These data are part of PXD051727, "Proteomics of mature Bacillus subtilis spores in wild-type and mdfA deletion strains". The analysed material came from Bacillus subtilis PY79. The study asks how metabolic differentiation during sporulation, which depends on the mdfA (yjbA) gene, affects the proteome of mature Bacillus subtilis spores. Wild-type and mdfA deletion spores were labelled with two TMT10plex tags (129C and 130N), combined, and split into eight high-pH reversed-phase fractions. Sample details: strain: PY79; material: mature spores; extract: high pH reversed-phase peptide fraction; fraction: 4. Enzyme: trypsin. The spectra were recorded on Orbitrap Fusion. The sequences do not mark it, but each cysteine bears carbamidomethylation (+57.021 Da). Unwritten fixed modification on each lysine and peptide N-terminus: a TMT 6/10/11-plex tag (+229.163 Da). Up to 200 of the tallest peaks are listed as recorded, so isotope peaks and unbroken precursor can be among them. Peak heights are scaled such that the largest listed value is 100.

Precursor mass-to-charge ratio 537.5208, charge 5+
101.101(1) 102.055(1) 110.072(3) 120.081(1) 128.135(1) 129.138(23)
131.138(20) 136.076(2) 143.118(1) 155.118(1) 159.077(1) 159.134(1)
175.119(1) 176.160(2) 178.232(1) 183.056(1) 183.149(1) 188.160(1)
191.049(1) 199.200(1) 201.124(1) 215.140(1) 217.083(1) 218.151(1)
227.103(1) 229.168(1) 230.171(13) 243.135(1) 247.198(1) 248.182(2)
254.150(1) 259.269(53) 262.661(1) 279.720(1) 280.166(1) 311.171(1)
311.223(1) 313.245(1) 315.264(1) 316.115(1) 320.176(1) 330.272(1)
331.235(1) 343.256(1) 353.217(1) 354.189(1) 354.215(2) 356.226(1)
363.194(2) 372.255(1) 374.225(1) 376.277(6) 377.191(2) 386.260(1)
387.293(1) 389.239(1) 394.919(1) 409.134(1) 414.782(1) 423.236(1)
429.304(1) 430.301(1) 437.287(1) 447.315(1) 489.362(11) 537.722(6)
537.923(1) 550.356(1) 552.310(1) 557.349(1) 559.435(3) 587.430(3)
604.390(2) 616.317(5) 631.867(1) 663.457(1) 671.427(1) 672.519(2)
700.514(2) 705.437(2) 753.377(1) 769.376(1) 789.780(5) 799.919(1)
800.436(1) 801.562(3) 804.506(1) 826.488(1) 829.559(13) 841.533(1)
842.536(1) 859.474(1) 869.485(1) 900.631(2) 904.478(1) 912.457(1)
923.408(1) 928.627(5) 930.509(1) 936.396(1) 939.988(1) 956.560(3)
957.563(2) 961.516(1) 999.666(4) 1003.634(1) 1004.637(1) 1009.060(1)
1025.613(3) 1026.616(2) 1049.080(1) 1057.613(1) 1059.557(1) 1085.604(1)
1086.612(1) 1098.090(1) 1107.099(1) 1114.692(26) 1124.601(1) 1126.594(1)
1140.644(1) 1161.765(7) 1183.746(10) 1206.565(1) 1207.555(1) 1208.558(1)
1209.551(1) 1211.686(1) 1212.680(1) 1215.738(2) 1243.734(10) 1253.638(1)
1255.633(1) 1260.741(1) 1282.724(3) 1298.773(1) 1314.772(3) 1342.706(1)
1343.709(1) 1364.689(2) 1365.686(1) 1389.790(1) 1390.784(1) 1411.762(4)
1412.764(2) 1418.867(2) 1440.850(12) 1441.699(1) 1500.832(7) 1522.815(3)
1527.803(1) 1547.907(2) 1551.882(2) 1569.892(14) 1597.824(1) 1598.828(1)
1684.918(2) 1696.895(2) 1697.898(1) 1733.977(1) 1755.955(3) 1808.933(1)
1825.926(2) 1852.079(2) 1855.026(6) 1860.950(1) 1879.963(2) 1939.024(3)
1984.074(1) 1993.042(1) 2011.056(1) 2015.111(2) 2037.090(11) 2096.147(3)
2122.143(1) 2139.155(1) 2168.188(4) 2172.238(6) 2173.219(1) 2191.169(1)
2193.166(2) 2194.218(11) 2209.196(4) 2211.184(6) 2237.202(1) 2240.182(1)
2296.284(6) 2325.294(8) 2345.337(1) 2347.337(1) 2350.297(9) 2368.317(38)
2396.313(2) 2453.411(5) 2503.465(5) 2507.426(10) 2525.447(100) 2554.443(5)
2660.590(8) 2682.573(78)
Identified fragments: 376.277 (y1), 489.362 (y2), 604.390 (y3), 705.437 (y4), 804.506 (y5), 1161.765 (y6), 1298.773 (y7), 1440.850 (y9), 1569.892 (y10), 1684.918 (y11), 1755.955 (y12), 1855.026 (y13), 1984.074 (y14), 1049.080 (y15++), 587.430 (b1), 700.514 (b2), 829.559 (b3), 928.627 (b4), 999.666 (b5), 1114.692 (b6), 1243.734 (b7), 1314.772 (b8), 1522.815 (b10), 1551.882 (y10-H2O), 869.485 (y12-H2O++), 559.435 (a1), 672.519 (a2), 801.562 (a3), 900.631 (a4), 1215.738 (a7), 316.115 (internal ADE), 409.134 (internal EAAD[Cation:Na]), 102.055 (immonium E), 230.171 (cleaved tag), 128.135 (reporter), 129.138 (reporter), 131.138 (reporter)
Proposed peptide: KLEVADEAADKVTDLK, carrying a sodium ion in place of a proton (+21.982 Da) at an undetermined site (prob. 0.90)